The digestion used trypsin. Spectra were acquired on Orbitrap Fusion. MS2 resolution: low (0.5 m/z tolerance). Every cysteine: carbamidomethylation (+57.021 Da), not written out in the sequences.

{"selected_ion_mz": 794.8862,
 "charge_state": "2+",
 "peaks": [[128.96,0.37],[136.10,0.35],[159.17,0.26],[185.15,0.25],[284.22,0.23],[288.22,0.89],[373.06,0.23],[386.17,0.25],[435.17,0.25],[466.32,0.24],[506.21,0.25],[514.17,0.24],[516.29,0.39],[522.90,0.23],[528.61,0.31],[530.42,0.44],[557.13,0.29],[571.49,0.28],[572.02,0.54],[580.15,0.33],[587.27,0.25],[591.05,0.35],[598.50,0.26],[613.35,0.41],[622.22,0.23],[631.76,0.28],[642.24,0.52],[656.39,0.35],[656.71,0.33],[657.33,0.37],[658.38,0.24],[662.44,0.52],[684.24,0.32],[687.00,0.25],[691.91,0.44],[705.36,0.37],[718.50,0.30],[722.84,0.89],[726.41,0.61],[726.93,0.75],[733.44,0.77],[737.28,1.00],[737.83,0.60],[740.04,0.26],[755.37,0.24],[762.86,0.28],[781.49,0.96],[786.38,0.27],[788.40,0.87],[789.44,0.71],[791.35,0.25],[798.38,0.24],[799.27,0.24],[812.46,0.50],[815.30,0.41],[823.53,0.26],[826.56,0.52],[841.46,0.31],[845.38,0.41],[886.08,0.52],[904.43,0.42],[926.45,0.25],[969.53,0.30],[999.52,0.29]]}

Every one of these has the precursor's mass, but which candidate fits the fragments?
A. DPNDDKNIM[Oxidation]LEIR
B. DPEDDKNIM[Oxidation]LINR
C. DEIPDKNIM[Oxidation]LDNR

Select A (DPNDDKNIM[Oxidation]LEIR). Matching b and y ions: 7 for A, 3 for B and 2 for C.

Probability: 0.99
Ion assignments: 185.15 [a2], 288.22 [y2], 530.42 [y4], 557.13 [b5], 631.76 [y10++], 904.43 [y7]